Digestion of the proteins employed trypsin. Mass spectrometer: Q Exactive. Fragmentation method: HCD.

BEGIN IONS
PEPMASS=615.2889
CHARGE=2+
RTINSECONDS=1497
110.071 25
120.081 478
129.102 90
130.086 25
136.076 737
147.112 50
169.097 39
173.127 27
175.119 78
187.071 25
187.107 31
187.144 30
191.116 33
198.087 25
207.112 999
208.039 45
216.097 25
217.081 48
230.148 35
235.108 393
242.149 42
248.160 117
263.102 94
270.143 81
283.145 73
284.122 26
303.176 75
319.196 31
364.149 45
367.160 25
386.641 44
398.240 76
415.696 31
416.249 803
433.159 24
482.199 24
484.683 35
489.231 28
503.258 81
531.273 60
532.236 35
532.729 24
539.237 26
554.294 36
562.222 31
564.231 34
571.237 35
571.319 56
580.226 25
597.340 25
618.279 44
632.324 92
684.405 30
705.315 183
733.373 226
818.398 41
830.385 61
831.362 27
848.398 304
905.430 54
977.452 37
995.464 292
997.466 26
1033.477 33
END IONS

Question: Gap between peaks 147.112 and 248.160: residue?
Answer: The gap is 101.048, which matches threonine (T), residue mass 101.048.

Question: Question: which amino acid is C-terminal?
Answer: K (lysine).

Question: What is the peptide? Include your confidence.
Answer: AYFDTTDPATK [99%]

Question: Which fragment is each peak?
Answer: imm(F) (120.081), y1-H2O (129.102), y1-NH3 (130.086), imm(Y) (136.076), y1 (147.112), internal PA (169.097), a2 (207.112), internal DT (217.081), y2-H2O (230.148), b2 (235.108), y2 (248.160), internal FD (263.102), internal PAT (270.143), internal DPA (284.122), y3 (319.196), internal FDT (364.149), y4-H2O (398.240), y8-H2O^2 (415.696), y4 (416.249), y9-H2O^2 (489.231), y5 (531.273), y6 (632.324), y7 (733.373), y8-H2O (830.385), y8-NH3 (831.362), y8 (848.398), y9-H2O (977.452), y9 (995.464)

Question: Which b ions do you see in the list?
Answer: b2.

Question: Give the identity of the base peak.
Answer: What appears at m/z 207.112 is a2, namely the first 2 residues (AY), charge 1+, minus CO.